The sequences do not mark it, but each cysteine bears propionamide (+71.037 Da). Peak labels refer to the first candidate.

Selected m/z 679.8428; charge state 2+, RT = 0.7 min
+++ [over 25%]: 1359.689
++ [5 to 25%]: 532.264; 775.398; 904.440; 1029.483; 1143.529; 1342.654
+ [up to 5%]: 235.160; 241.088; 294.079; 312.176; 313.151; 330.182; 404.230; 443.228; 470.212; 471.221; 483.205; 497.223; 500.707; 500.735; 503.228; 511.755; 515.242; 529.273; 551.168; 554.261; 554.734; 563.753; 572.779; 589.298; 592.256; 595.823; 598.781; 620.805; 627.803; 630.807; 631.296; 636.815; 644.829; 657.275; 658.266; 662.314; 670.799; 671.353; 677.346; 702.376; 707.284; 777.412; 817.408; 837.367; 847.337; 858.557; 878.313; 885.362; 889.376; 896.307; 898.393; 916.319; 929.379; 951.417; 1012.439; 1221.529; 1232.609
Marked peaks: b(3)-NH3 = 313.151, b(3) = 330.182, y(4)-H2O = 443.228, y(9)++ = 515.242, y(10)-NH3++ = 563.753, y(5) = 589.298, y(11)-NH3++ = 627.803, b(6) = 657.275, y(6) = 702.376, y(7) = 817.408, y(9)-NH3 = 1012.439, y(9) = 1029.483, y(10) = 1143.529
Proposed sequence: SKNPDDLQEANK
Assignment confidence: high, 90%
Calculated monoisotopic mass: 1357.6474 Da | Precursor error: +17.4 ppm | Explained intensity: 20% | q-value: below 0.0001 | Protein: ADP-ribosylation factor-binding protein GGA3 (GGA3, Q9NZ52) | Protein's organism: Homo sapiens | Order taken from the database: S1-K2, P4-D5, Q8-K12

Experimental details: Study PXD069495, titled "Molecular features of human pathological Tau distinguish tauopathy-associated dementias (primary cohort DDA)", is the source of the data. The sample was prepared from Homo sapiens. The sample: material: cerebral cortex; clinical group: Alzheimer disease; extract: sarkosyl-insoluble fraction. The digesting enzyme was trypsin. Acquisition was done on timsTOF Pro.